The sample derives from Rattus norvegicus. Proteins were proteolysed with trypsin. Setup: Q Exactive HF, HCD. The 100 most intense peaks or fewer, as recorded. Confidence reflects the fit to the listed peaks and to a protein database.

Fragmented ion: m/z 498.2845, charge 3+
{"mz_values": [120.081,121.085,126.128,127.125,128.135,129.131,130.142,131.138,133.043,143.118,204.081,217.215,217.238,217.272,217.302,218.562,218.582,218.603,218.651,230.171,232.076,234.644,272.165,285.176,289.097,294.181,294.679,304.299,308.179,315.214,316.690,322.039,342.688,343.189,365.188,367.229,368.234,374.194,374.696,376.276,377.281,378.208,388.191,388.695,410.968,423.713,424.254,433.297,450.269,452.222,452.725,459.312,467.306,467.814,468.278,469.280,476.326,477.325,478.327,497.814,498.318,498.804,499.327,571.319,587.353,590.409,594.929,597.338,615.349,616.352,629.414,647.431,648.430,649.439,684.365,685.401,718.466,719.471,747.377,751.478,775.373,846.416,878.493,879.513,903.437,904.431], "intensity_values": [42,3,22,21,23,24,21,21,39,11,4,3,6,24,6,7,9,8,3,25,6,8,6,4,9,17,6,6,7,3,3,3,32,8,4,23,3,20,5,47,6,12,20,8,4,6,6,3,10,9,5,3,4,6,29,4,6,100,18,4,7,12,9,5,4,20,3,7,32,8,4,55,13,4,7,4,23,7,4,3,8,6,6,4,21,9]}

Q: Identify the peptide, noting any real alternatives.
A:
  (+229.16)-HTFC(+57.02)AGLTK(+229.16): 0.99

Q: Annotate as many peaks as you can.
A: y1 = 376.276, y2 = 477.325, y3 = 590.409, y4 = 647.431, y5 = 718.466, y6 = 878.493, b1 = 367.229, b2 = 468.278, b2 2+ = 234.644, b3 = 615.349, b3 2+ = 308.179, b4 = 775.373, b4 2+ = 388.191, b5 = 846.416, b5 2+ = 423.713, b6 = 903.437, b6 2+ = 452.222, y2-H2O = 459.312, y4-H2O = 629.414, y4-H2O 2+ = 315.214, b2-H2O = 450.269, b3-H2O = 597.338, a3 = 587.353, internal-C(+57.02)A-CO = 204.081, internal-C(+57.02)A = 232.076, internal-C(+57.02)AG = 289.097, imm(F) = 120.081, imm(C(cam)) = 133.043, intact tag = 230.171, tag reporter = 126.128, tag reporter = 127.125, tag reporter = 128.135, tag reporter = 129.131, tag reporter = 130.142, tag reporter = 131.138, imm(F) 13C = 121.085, b1 13C = 368.234, y1 13C = 377.281, b4 2+ 13C = 388.695, b6 2+ 13C = 452.725, b2 13C = 469.280, y2 13C = 478.327, b3 13C = 616.352, y4 13C = 648.430, y4 13C2 = 649.439, y5 13C = 719.471

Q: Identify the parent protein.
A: Haptoglobin (Hp, P06866), residues 278 to 286.